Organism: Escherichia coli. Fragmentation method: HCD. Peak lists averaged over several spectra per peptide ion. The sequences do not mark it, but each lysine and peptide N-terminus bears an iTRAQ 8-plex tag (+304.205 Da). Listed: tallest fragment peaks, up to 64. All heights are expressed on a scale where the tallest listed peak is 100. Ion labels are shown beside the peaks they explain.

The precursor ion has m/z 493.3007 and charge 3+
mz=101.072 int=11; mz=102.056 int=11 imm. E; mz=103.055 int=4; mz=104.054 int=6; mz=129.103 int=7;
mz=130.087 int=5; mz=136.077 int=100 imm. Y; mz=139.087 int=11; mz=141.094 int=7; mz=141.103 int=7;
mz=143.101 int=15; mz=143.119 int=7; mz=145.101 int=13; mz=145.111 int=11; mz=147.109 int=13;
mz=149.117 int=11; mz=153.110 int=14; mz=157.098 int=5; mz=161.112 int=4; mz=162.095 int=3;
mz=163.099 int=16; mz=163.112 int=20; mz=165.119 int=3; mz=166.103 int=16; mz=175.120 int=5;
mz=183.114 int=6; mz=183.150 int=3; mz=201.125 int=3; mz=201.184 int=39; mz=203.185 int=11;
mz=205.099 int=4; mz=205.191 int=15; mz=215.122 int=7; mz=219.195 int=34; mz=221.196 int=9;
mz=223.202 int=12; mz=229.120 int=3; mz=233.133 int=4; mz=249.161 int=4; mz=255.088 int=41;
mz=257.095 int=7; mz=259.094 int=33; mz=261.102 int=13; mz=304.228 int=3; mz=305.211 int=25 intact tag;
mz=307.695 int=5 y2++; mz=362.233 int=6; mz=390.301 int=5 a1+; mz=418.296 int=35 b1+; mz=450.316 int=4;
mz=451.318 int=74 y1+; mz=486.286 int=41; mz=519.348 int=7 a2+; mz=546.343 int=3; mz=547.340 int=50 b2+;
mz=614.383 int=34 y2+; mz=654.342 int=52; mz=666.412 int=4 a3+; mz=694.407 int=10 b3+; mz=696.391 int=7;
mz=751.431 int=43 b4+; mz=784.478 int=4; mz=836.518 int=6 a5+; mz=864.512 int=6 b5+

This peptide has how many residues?
Length: 7 residues.

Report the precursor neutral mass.
The neutral mass is 1476.880 Da, from (m/z − 1.00728) × 3.

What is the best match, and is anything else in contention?
LEFGLYK
ID confidence: 99%

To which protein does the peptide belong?
Phosphoribosylaminoimidazole-succinocarboxamide synthase (purC, P0A7D7), residues 178 to 184.